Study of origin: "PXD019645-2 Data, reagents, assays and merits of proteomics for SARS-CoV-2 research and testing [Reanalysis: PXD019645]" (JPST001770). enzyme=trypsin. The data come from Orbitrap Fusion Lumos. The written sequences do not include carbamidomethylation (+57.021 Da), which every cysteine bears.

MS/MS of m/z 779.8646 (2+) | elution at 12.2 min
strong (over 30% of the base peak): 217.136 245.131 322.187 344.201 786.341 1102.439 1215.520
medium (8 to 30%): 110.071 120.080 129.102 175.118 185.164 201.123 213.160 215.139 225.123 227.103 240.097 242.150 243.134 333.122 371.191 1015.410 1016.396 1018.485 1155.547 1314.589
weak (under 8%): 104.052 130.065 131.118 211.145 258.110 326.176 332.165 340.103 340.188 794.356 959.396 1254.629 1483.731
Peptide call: MLVISGGDGYEDFR
Estimated confidence: 99%
Calculated mass: 1557.7133 Da | Error: +0.8 ppm | Cleavages seen: 7 of 13 | Order not fixed by the main ion series: M1-L2, G6-D8, G9-D12
Peak assignments:
  104.052 imm(M)
  120.080 imm(F)
  175.118 y1
  185.164 int(LV-CO)
  201.123 int(IS)
  213.160 int(LV)
  217.136 a2
  245.131 b2
  322.187 y2
  344.201 b3
  786.341 y6
  1015.410 y9
  1102.439 y10
  1215.520 y11
  1314.589 y12